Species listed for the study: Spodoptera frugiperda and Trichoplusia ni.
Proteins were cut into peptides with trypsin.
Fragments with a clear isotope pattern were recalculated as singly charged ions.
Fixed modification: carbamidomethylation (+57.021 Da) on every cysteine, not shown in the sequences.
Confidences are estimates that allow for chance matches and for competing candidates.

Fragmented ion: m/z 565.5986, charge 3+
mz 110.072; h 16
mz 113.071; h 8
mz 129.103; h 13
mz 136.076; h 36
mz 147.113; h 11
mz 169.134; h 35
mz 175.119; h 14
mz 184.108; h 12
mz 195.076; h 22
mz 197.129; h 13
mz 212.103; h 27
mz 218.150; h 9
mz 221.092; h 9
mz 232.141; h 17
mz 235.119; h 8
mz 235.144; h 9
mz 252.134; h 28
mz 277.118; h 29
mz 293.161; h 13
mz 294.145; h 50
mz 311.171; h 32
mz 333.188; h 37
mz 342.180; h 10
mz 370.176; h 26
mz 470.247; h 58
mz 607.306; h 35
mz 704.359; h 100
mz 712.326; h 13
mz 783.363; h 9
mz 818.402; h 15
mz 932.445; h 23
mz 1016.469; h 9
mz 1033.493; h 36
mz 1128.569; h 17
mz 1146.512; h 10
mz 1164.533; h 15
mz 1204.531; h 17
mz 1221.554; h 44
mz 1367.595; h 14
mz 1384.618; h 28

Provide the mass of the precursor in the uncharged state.
Multiplying (m/z − 1.00728) by 3 gives a neutral mass of 1693.774 Da.

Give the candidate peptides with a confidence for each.
NPVYGMTNNPHHTGR (99%)

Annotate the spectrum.
175.119 (y1), 232.141 (y2), 333.188 (y3), 470.247 (y4), 607.306 (y5), 704.359 (y6), 818.402 (y7), 932.445 (y8), 1033.493 (y9), 1164.533 (y10), 1221.554 (y11), 1384.618 (y12), 212.103 (b2), 311.171 (b3), 1016.469 (y9-17), 1146.512 (y10-18), 1204.531 (y11-17), 1367.595 (y12-17), 195.076 (b2-17), 293.161 (b3-18), 294.145 (b3-17), 184.108 (a2), 169.134 (PV-28 internal), 197.129 (PV internal), 221.092 (YG internal), 235.119 (PH internal), 110.072 (imm(H)), 136.076 (imm(Y))

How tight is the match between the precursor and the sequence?
With a calculated m/z of 565.5987, the error comes to -0.2 ppm.

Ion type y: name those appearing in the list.
y1, y2, y3, y4, y5, y6, y7, y8, y9, y10, y11 and y12.

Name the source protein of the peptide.
SFRICE_002773 (SFRICE_002773, A0A2H1W8P6, Spodoptera frugiperda), residues 182 to 196; number of other genes with the same peptide: 1.

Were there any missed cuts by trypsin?
No.